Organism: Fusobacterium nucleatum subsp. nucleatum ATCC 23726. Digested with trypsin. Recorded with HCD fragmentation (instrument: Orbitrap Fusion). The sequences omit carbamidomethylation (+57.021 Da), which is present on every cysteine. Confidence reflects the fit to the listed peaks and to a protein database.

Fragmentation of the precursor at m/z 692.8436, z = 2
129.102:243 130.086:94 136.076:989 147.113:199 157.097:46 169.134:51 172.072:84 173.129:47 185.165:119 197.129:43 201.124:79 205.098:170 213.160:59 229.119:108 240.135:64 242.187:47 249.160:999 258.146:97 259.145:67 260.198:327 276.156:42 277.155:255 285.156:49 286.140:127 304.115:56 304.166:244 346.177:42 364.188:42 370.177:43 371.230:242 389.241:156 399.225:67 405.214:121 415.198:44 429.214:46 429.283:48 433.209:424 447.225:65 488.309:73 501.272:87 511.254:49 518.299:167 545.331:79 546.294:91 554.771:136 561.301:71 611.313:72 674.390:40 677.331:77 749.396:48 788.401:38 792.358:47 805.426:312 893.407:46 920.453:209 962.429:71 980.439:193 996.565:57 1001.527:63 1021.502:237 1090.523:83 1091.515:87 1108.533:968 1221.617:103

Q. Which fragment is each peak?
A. 147.11 [y(1) +K], 276.16 [y(2) +E], 561.30 [y(4) +RE], 805.43 [y(6) +LM], 920.45 [y(7) +D], 1021.50 [y(8) +T], 511.25 [y(8)(2+)], 1108.53 [y(9) +S], 554.77 [y(9)(2+)], 1221.62 [y(10) +L], 611.31 [y(10)(2+)], 277.16 [b(2) +YL], 364.19 [b(3) +S], 129.10 [y(1)-H2O], 130.09 [y(1)-NH3], 258.15 [y(2)-H2O], 788.40 [y(6)-NH3], 1090.52 [y(9)-H2O], 259.15 [b(2)-H2O], 346.18 [b(3)-H2O], 447.23 [b(4)-H2O], 1091.52 [b(9)-H2O], 249.16 [a(2)], 173.13 [int. LS-CO], 201.12 [int. LS], 229.12 [int. DL], 304.12 [int. STD], 415.20 [int. REE], 136.08 [imm(Y)]

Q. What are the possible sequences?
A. YLSTDLMREEK
ID confidence: 0.99
Competing matches: none close

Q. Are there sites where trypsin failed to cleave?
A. Cleavage did not occur after R8; the total is 1.

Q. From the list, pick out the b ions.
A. b2 and b3.

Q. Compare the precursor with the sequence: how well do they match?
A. Theory gives m/z 692.8425; the error is then +1.6 ppm.

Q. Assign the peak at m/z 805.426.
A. m/z 805.426 is y(6): the last 6 residues (LMREEK), charge 1+.